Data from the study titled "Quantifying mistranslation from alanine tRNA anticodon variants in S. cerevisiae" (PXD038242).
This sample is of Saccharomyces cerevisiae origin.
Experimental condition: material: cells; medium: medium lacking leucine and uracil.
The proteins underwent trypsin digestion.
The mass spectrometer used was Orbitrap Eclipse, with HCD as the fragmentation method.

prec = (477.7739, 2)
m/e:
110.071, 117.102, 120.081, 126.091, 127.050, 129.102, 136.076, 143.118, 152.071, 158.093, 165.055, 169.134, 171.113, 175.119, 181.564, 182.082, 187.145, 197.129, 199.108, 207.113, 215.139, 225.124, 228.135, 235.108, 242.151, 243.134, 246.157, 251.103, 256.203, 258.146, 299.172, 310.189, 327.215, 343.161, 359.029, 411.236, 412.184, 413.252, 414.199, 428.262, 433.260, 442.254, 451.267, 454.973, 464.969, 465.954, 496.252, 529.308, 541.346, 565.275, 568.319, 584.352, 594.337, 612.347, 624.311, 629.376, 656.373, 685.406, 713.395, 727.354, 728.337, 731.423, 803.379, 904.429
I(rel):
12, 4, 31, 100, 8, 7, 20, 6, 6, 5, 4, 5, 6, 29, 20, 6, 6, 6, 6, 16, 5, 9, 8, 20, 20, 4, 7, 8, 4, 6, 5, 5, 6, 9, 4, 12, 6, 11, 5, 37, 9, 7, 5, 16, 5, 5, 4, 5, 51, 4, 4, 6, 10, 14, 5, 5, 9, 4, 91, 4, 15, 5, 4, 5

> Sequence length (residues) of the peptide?
9 residues.

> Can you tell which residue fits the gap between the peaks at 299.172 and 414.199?
The peaks are 115.027 apart, matching aspartate (D) with residue mass 115.027.

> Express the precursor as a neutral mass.
Multiplying (m/z − 1.00728) by 2 gives a neutral mass of 953.533 Da.

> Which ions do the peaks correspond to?
175.119 -> y1+ | 428.262 -> y4+ | 541.346 -> y5+ | 656.373 -> y6+ | 713.395 -> y7+ | 442.254 -> y8++ | 242.151 -> b2+ | 299.172 -> b3+ | 414.199 -> b4+ | 158.093 -> y1-NH3+ | 411.236 -> y4-NH3+ | 225.124 -> b2-NH3+ | 343.161 -> int K(ac)GD | 126.091 -> immonium K(ac)-NH3 | 143.118 -> immonium K(ac)

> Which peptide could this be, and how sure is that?
1. AK(ac)GDIPGVR: very strong

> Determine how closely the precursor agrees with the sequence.
The error is +4.0 ppm relative to the theoretical m/z of 477.7720.

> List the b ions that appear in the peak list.
b2, b3 and b4.

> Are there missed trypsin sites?
None were missed.